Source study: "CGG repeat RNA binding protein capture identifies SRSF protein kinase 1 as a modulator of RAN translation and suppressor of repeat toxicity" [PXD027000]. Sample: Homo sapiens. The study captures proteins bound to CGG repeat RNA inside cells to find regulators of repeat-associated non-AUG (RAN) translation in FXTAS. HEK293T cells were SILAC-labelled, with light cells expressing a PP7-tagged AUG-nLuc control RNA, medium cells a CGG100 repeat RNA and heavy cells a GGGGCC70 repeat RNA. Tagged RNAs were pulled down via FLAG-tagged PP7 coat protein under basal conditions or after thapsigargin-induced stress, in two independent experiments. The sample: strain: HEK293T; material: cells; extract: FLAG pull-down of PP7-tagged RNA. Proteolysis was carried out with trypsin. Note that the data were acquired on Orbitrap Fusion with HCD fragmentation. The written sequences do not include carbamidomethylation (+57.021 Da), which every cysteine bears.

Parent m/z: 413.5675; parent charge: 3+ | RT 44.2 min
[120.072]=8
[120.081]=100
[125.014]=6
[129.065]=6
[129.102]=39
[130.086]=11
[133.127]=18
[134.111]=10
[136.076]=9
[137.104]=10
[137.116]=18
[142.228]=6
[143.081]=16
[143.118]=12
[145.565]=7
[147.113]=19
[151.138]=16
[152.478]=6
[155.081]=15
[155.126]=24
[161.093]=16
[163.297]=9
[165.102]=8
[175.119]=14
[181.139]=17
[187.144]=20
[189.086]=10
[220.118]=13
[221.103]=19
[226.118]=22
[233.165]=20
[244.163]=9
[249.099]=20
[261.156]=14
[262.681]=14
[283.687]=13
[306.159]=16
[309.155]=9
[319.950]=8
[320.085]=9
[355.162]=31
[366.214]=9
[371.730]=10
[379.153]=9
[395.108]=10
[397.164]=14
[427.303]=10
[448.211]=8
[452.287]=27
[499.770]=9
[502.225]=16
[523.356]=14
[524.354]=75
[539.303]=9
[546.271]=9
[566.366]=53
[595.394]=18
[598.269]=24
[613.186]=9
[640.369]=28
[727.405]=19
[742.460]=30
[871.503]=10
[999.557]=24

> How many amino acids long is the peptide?
12 residues.

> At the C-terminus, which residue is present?
It is arginine (R).

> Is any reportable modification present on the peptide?
Yes, this peptide carries a SILAC label on K11 and a heavy SILAC label on R12.

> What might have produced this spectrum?
#1 AAPGAEFAPNK(+4)R(+6)	0.99

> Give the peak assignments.
120.081 = imm F | 143.081 = b(2) | 181.139 = y(1) | 226.118 = internal-APG | 262.681 = y(4)^2 | 355.162 = internal-PGAE | 371.730 = y(6)^2 | 427.303 = y(3) | 524.354 = y(4) | 595.394 = y(5) | 742.460 = y(6) | 871.503 = y(7) | 999.557 = y(9)

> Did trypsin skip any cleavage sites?
None were missed.

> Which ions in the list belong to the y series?
y1, y3, y4, y5, y6, y7 and y9.

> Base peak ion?
The m/z 120.081 peak is imm F, meaning the immonium ion of phenylalanine.

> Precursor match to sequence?
The calculated value is m/z 413.5677, and the resulting error is -0.5 ppm.